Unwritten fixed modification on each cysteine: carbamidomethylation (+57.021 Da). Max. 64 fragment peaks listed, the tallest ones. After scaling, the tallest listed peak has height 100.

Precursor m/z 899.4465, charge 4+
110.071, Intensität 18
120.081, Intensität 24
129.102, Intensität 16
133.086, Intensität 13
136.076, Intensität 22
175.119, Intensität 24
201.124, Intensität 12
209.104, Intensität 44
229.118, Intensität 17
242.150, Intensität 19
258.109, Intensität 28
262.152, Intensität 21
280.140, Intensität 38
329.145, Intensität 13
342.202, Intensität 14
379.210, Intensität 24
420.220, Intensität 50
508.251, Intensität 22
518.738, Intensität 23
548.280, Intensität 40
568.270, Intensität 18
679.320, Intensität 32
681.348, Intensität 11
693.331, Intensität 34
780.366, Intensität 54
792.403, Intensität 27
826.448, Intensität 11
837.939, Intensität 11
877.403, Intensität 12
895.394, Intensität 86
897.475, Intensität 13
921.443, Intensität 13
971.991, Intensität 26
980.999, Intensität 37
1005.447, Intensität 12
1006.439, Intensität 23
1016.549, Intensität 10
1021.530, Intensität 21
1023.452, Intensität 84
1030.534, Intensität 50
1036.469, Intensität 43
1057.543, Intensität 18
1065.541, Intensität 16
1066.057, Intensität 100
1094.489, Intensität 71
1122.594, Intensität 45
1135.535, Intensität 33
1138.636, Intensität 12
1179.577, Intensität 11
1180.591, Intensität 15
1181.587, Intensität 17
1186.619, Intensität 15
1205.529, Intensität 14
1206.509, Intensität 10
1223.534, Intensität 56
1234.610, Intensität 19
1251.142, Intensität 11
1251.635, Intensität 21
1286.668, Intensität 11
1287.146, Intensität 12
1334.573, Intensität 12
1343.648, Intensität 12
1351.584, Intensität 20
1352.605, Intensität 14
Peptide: AHAVEGQVEDVVGNLRQGTVALQEAQDTMQGTSR
ID confidence: confident
Modifications: none | Chemical formula: C147H244N48O55S | Monoisotopic mass: 3593.7492 Da | Matched intensity: 83% | Bond coverage: 25 of 33 | Protein: Laminin subunit beta-3 (LAMB3, Q13751) | Residues: 973-1006 | Order not shown by the fragments: A1-H2, G6-Q7, G13-R16, Q17-T19, G31-T32
Annotated peaks: immonium H 110.071 | y1 175.119 | TV internal 201.124 | b2 209.104 | VE internal 229.118 | LQ internal 242.150 | QE internal 258.109 | y2 262.152 | b3 280.140 | QEA internal 329.145 | b4 379.210 | y4 420.220 | b5 508.251 | b10^2+ 518.738 | y5 548.280 | b11^2+ 568.270 | y6 679.320 | b7 693.331 | y7 780.366 | b8 792.403 | b16^2+ 837.939 | y8 895.394 | b9 921.443 | b19-18^2+ 971.991 | b19^2+ 980.999 | y9-18 1005.447 | b20-18^2+ 1021.530 | y9 1023.452 | b20^2+ 1030.534 | b10 1036.469 | b21-17^2+ 1057.543 | b21^2+ 1066.057 | y10 1094.489 | b22^2+ 1122.594 | b11 1135.535 | b23^2+ 1186.619 | y11-18 1205.529 | y11-17 1206.509 | y11 1223.534 | b12 1234.610 | b24^2+ 1251.142 | b24^2+ 13C 1251.635 | b25^2+ 1286.668 | y12-17 1334.573 | y12 1351.584

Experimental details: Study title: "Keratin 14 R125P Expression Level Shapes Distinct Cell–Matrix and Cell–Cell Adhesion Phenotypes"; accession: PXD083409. Species of origin: Homo sapiens. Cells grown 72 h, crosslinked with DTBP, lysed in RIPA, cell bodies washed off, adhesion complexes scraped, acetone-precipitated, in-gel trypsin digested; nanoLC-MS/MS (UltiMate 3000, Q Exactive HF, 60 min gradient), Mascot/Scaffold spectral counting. Experimental condition: material: integrin adhesion complexes from keratinocytes; time: 72 h culture; extract: DTBP-crosslinked integrin adhesion complex isolation, in-gel trypsin digestion. The protein sample was treated with trypsin for digestion. Instrument used: Q Exactive HF.